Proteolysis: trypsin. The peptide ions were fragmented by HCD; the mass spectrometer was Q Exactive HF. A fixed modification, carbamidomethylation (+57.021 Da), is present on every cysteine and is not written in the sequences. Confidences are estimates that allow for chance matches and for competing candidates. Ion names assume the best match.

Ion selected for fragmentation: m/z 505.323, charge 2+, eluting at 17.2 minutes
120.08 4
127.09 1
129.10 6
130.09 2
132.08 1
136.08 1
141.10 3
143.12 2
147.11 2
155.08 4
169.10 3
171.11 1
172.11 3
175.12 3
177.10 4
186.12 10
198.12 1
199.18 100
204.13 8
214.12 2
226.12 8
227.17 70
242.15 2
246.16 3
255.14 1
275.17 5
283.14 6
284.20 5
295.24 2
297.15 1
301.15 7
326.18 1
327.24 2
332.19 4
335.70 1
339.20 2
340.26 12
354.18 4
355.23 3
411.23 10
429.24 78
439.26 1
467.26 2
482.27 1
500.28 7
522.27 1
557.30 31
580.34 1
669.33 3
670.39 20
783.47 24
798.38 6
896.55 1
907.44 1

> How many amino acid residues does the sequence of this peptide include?
11 residues in total.

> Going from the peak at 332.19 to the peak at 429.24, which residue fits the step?
The observed gap, 97.05, agrees with the residue mass of proline (P), 97.05.

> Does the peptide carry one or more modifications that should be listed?
No reportable modification.

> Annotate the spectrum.
199.18 is a2+ | 429.24 is y5+ | 227.17 is b2+ | 557.30 is y7+ | 783.47 is y9+ | 670.39 is y8+ | 340.26 is b3+ | 186.12 is y2-H2O+ | 204.13 is y2+ | 226.12 is internal GAP | 500.28 is y6+ | 283.14 is internal GAPG | 129.10 is y1-H2O+ | 275.17 is y3+ | 284.20 is internal LLG | 332.19 is y4+ | 155.08 is internal PG | 169.10 is internal AP | 141.10 is internal AP-CO | 355.23 is internal LLGA | 339.20 is internal LGAP | 242.15 is internal LGA | 143.12 is internal LG-CO | 147.11 is y1+ | 130.09 is y1-NH3+ | 127.09 is internal PG-CO | 171.11 is internal LG | 335.70 is y8++ | 297.15 is internal APGA | 896.55 is y10+

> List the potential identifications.
IILLGAPGAGK (prob. 99%)

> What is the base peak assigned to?
m/z 199.18: a2+, the first 2 residues (II), charge 1+, minus CO.